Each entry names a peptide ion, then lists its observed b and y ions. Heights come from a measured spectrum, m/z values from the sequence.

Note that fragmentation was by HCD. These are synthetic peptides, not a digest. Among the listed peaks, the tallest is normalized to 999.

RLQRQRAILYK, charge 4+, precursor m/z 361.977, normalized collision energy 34
147.113	465	y1+
199.629	23	b3++
270.192	185	b2+
277.680	115	b4++
280.175	491	b6+++
303.854	667	b7+++
304.194	309	y5++
310.176	297	y2+
341.549	999	b8+++
341.709	55	b5++
379.244	707	b9+++
398.251	93	b3+
419.760	114	b6++
423.260	109	y3+
430.266	31	y10+++
433.598	235	b10+++
446.274	45	y7++
455.278	194	b7++
511.820	676	b8++
536.344	30	y4+
568.362	499	b9++
607.381	41	y5+
682.411	28	b5+

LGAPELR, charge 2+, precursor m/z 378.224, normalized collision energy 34
171.113	651	b2+
175.119	686	y1+
242.150	64	b3+
257.653	490	y4++
288.203	474	y2+
339.203	43	b4+
417.246	180	y3+
514.298	717	y4+
585.336	192	y5+
642.357	999	y6+

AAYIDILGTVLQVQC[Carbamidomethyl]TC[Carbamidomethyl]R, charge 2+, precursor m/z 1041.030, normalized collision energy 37
143.081	31	b2+
175.119	234	y1+
306.145	377	b3+
335.150	67	y2+
419.229	150	b4+
436.197	72	y3+
534.256	403	b5+
596.228	147	y4+
647.340	83	b6+
724.286	192	y5+
823.355	228	y6+
951.414	254	y7+
1064.498	506	y8+
1163.566	230	y9+
1264.614	164	y10+
1321.635	999	y11+
1434.719	497	y12+
1547.803	91	y13+
1662.830	204	y14+

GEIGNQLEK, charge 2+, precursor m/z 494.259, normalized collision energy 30
147.113	76	y1+
187.071	300	b2+
276.155	61	y2+
300.155	16	b3+
344.685	3	y6++
357.177	3	b4+
389.239	56	y3+
401.227	198	y7++
471.220	3	b5+
517.298	38	y4+
631.341	112	y5+
688.362	999	y6+
712.362	4	b7+
801.446	476	y7+

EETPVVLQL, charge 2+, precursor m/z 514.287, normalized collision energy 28
132.102	745	y1+
259.092	99	b2+
260.160	352	y2+
360.140	88	b3+
373.245	191	y3+
556.261	308	b5+
655.330	999	b6+
668.434	257	y6+
768.414	149	b7+